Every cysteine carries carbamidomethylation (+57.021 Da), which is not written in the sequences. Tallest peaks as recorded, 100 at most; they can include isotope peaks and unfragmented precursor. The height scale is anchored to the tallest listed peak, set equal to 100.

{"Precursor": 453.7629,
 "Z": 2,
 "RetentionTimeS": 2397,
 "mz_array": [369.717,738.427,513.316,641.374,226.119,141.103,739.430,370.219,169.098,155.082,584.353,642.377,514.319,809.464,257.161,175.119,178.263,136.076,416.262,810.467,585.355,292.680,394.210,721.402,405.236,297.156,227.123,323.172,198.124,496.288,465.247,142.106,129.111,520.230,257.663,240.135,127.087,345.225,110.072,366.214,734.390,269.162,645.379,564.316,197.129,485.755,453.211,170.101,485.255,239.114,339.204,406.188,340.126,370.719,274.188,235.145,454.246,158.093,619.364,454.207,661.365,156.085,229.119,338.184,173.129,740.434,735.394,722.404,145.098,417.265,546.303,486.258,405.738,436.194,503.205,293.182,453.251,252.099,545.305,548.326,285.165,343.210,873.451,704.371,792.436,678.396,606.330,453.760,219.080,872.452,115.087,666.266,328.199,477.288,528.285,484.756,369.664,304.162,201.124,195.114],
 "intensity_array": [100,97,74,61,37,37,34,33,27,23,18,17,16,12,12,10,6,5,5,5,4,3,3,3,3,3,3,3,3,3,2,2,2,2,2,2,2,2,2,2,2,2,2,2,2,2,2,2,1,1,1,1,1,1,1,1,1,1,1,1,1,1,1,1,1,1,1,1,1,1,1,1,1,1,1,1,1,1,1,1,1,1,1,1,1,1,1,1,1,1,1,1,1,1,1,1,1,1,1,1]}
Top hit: PAPGAPAAVR
Confidence: confident, 99%
Alternatives: nothing close
Formula: C40H67N13O11 | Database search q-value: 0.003 | From protein: Translation initiation factor IF-2 (infB, Q2KDZ5) | Neutral mass: 905.511 Da | Order taken from the database: none
Peak labels:
* 175.119 = y(1)+
* 274.188 = y(2)+
* 345.225 = y(3)+
* 416.262 = y(4)+
* 513.316 = y(5)+
* 257.161 = y(5)++
* 584.353 = y(6)+
* 292.680 = y(6)++
* 641.374 = y(7)+
* 738.427 = y(8)+
* 369.717 = y(8)++
* 809.464 = y(9)+
* 405.236 = y(9)++
* 169.098 = b(2)+
* 323.172 = b(4)+
* 394.210 = b(5)+
* 158.093 = y(1)-NH3+
* 328.199 = y(3)-NH3+
* 496.288 = y(5)-NH3+
* 721.402 = y(8)-NH3+
* 792.436 = y(9)-NH3+
* 141.103 = a(2)+
* 366.214 = a(5)+
* 453.760 = precursor++
* 127.087 = internal-PG-CO
* 155.082 = internal-PG
* 226.119 = internal-APG
* 240.135 = internal-APA
* 297.156 = internal-APGA
* 339.204 = internal-PAAV
* 465.247 = internal-PGAPAA
* 142.106 = a(2)+ iso1
* 156.085 = internal-PG iso1
* 170.101 = b(2)+ iso1
* 227.123 = internal-APG iso1
* 257.663 = y(5)++ iso1
* 293.182 = y(6)++ iso1
* 370.219 = y(8)++ iso1
* 370.719 = y(8)++ iso2
* 405.738 = y(9)++ iso1
* 417.265 = y(4)+ iso1
* 514.319 = y(5)+ iso1
* 585.355 = y(6)+ iso1
* 642.377 = y(7)+ iso1
* 722.404 = y(8)-NH3+ iso1
* 739.430 = y(8)+ iso1
* 740.434 = y(8)+ iso2
* 810.467 = y(9)+ iso1

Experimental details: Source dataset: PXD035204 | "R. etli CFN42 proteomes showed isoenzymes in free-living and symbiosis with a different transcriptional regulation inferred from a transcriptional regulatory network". The biological material was derived from Rhizobium etli CFN 42. The sample: strain: CFN42; material: free-living cells; setting: free-living culture; time: 6 h growth; medium: minimal medium with ammonium chloride and succinate. Enzymatic digestion was performed using trypsin. The mass spectrometer used was LTQ, with HCD as the fragmentation method.